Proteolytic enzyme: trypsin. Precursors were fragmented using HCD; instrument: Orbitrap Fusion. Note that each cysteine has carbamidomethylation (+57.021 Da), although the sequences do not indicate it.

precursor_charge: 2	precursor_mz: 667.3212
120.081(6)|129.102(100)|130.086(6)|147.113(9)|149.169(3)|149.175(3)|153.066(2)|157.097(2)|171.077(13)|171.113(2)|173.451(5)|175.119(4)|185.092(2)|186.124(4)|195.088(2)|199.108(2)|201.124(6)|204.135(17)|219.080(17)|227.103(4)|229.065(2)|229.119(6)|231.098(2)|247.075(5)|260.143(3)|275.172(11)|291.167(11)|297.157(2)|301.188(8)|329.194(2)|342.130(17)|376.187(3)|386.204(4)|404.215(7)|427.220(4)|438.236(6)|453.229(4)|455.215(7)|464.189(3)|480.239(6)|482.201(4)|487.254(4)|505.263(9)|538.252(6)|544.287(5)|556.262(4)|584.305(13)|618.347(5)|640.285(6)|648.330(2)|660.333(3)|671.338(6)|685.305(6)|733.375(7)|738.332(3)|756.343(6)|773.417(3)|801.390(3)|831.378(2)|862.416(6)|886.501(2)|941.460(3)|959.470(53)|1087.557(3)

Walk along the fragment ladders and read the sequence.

Neutral precursor mass: 1332.628 Da, from m/z 667.3212 at charge 2+.

y ions in order from the C-terminus, measured from water plus a proton (19.018):
y1 147.113: +128.095 = K
y2 204.135: +57.022 = G
y3 275.172: +71.037 = A
y4 404.215: +129.043 = E
y5 505.263: +101.048 = T
y6 618.347: +113.084 = L/I
y7 733.375: +115.028 = D
y8 862.416: +129.041 = E
y9 959.470: +97.054 = P
y10 1087.557: +128.087 = K
From the final y ion to the whole peptide (MH+): 246.08 = a gap (could be D + M, in either order)

These singly charged ions give only part of the sequence: [246.08]KPEDLTEAGK. Leu and Ile weigh the same, so both are written L.

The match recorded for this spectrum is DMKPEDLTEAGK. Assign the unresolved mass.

246.08 = DM (calculated 246.067)
Peptide mass: 1332.623 Da (calculated).

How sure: 99%
Marked peaks: y1+ at 147.113, y2+ at 204.135, y3+ at 275.172, y4+ at 404.215, y5+ at 505.263, y6+ at 618.347, y7+ at 733.375, y8+ at 862.416, y9+ at 959.470, y9++ at 480.239, y10+ at 1087.557, y10++ at 544.287, b2+ at 247.075, y1-H2O+ at 129.102, y1-NH3+ at 130.086, y2-H2O+ at 186.124, y4-H2O+ at 386.204, y5-H2O+ at 487.254, y9-H2O+ at 941.460, b2-H2O+ at 229.065, a2+ at 219.080, PED internal at 342.130, PEDL internal at 455.215, PEDLT internal at 556.262, PEDLTE internal at 685.305